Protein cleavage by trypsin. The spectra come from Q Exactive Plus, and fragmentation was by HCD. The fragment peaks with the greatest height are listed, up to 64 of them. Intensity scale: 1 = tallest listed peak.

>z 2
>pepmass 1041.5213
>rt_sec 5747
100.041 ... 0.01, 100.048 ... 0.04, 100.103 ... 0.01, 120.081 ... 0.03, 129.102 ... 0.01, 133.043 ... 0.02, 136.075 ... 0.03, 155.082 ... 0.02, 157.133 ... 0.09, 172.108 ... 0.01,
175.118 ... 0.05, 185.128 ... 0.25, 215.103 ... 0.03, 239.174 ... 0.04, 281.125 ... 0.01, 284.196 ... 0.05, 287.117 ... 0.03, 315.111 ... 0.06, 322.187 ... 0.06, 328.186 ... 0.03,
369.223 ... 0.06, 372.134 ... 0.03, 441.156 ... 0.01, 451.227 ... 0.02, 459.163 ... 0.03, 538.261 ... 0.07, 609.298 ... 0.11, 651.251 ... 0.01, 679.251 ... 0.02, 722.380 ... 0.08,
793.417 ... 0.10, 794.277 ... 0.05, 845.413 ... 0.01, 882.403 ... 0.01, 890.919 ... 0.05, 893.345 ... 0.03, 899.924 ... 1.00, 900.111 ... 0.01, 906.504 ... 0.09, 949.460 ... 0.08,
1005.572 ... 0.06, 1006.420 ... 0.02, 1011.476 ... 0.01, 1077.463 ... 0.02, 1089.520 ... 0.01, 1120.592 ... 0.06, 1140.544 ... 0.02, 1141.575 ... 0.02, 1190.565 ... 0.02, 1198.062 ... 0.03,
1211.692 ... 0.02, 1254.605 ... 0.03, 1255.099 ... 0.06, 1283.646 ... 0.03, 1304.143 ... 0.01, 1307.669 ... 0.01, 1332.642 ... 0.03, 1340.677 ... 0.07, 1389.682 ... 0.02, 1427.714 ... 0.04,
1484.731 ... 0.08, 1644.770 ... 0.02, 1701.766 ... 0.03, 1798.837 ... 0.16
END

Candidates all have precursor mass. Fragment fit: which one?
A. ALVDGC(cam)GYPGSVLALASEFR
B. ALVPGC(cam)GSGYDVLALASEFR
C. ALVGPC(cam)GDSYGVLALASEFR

B

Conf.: 99%
Fragment ions: 120.081 = immonium F | 133.043 = immonium C(cam) | 136.075 = immonium Y | 155.082 = int PG | 157.133 = a2 | 175.118 = y1 | 185.128 = b2 | 215.103 = int DV | 284.196 = b3 | 315.111 = int PGC(cam) | 322.187 = y2 | 328.186 = int DVL | 372.134 = int PGC(cam)G | 451.227 = y3 | 459.163 = int PGC(cam)GS | 538.261 = y4 | 609.298 = y5 | 722.380 = y6 | 793.417 = y7 | 890.919 = y17-H2O^2+ | 899.924 = y17^2+ | 906.504 = y8 | 949.460 = y18^2+ | 1005.572 = y9 | 1077.463 = b11 | 1120.592 = y10 | 1340.677 = y12 | 1427.714 = y13 | 1484.731 = y14 | 1644.770 = y15 | 1798.837 = y17